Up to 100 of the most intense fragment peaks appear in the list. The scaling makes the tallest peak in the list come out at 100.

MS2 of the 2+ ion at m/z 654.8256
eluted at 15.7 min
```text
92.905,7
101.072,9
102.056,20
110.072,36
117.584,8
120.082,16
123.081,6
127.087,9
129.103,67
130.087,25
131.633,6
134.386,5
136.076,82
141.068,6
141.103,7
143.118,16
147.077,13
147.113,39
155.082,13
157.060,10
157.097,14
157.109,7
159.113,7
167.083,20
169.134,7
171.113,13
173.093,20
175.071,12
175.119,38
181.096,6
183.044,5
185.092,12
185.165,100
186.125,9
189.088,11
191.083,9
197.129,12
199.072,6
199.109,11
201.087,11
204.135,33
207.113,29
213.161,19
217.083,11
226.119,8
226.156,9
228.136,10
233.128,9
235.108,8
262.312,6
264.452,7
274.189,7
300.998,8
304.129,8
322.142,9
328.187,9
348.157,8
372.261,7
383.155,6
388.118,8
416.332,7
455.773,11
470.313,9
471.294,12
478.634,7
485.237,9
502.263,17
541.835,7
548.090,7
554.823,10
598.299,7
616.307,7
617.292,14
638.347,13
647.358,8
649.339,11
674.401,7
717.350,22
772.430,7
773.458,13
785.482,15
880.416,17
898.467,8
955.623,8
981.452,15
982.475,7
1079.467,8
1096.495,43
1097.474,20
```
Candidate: VIDTYTNPTER (prob. 99%)
PTMs: none; Molecular formula: C56H89N15O21; Calculated mass: 1307.6357 Da; Mass error: +0.7 ppm; From protein: Tetratricopeptide repeat protein (NITMOv2_3816, A0A0K2GGZ1); Location: 124-134; Observed mass: 1307.637 Da
Fragment ions: {"a2": 185.165, "Y immonium": 136.076, "y9": 1096.495, "y1": 175.119, "y6": 717.350, "E immonium": 102.056, "b2": 213.161, "y4": 502.263, "y7": 880.416, "y8": 981.452, "y4-NH3": 485.237, "b3": 328.187, "y9-NH3": 1079.467, "y5": 616.307, "y5-H2O": 598.299, "y1-H2O": 157.109}

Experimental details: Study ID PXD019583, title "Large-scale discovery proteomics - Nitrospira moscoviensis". Taxonomy: Nitrospira moscoviensis. Sample conditions: strain: M-1; genome: NZ_CP011801.1; material: cells; medium: NOB mineral salts medium with nitrite; setting: membrane bioreactor, steady state; extract: membrane protein fraction (DDM solubilised). Digest: trypsin. Acquisition instrument: Q Exactive.